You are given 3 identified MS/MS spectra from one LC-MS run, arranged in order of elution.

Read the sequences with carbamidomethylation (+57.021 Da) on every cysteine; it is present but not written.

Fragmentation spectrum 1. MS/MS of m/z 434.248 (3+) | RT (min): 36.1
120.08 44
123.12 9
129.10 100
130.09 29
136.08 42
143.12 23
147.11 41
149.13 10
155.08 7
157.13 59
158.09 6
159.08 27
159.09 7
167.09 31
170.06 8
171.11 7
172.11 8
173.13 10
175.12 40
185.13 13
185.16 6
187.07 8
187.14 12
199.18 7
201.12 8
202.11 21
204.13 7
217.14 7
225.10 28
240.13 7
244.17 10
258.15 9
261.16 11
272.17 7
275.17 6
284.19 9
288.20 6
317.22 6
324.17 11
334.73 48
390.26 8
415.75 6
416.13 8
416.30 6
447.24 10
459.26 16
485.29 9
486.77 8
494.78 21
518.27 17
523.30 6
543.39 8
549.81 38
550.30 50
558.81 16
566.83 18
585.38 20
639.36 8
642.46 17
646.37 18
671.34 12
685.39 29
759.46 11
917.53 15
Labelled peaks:
- y1 +K, 147.11
- y2 +G, 204.13
- y3 +G, 261.16
- y4 +W, 447.24
- y5 +A, 518.27
- y6 +K, 646.37
- y7 +L, 759.46
- y8^2+ +A, 415.75
- y9 +S, 917.53
- y9^2+, 459.26
- y10^2+ +A, 494.78
- y11^2+ +Q, 558.81
- b2 +AL, 185.13
- y1-18, 129.10
- y1-17, 130.09
- y11-18^2+, 549.81
- y11-17^2+, 550.30
- a2, 157.13
- imm. W, 159.09
Peptide call: ALQASALKAWGGK
P(correct): 99%

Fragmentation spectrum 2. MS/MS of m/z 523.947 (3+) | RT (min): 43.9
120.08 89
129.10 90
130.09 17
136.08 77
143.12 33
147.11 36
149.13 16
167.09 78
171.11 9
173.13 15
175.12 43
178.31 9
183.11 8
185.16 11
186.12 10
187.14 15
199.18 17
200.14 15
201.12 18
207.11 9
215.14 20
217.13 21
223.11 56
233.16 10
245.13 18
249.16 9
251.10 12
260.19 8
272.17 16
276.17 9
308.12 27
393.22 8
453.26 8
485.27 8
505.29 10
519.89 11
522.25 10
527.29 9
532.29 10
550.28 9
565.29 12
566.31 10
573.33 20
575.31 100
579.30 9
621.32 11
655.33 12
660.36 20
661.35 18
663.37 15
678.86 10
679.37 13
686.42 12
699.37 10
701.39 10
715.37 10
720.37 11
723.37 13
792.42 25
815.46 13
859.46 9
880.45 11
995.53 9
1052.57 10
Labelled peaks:
- y1 +R, 175.12
- y2 +T, 276.17
- y6, 663.37
- y7 +E, 792.42
- y8^2+ +I, 453.26
- y9 +F, 1052.57
- y10^2+ +P, 575.31
- y12^2+ +GI, 660.36
- b2 +SY, 251.10
- b3 +G, 308.12
- y10-18^2+, 566.31
- a2, 223.11
- imm. F, 120.08
- imm. Y, 136.08
Peptide call: SYGIPFIETSAKTR
P(correct): 99%

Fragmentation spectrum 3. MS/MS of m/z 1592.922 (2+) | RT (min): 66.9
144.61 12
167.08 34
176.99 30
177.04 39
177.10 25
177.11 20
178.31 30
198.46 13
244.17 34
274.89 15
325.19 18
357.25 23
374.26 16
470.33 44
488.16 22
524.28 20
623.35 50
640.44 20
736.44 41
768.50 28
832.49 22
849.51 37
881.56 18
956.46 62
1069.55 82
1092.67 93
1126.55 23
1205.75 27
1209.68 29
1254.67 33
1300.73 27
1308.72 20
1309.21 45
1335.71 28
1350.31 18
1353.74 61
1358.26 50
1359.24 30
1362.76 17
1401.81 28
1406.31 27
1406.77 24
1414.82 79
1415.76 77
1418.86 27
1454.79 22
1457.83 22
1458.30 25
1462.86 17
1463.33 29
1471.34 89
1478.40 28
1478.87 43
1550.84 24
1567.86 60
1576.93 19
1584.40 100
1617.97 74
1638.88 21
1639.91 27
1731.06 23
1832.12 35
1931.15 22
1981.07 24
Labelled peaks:
- y2 +PK, 244.17
- y3 +L, 357.25
- y4 +L, 470.33
- y6 +AV, 640.44
- y7 +Q, 768.50
- y8 +I, 881.56
- y10 +PN, 1092.67
- y11 +L, 1205.75
- y14 +GGV, 1418.86
- y16 +AQ, 1617.97
- y17 +I, 1731.06
- y18 +T, 1832.12
- y19 +V, 1931.15
- y28^2+, 1478.40
- b4, 488.16
- b8, 956.46
- b9 +L, 1069.55
- b11 +GK, 1254.67
- b12 +V, 1353.74
- b13 +T, 1454.79
- b14 +I, 1567.86
- b15 +A, 1638.88
- b25^2+, 1308.72
- b26^2+ +V, 1358.26
- b27^2+ +L, 1414.82
- b28^2+ +L, 1471.34
- b12-18, 1335.71
- b14-17, 1550.84
- b27-17^2+, 1406.31
- p-17^2+, 1584.40
- int(LPN), 325.19
- int(PNIQA), 524.28
- int(PNIQAV), 623.35
Peptide call: NDEELNKLLGKVTIAQGGVLPNIQAVLLPK
P(correct): 99%

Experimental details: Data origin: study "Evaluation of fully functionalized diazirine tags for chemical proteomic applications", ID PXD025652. The origin of the sample is Homo sapiens. Photo-affinity labeling with fully functionalized diazirine tags was used to compare the proteins captured by different tags and probes in human cells. Labeled proteins were enriched on streptavidin and quantified by TMT 10-plex proteomics. Cleaved with trypsin. Spectra were acquired by HCD fragmentation; the instrument was Orbitrap Fusion Lumos.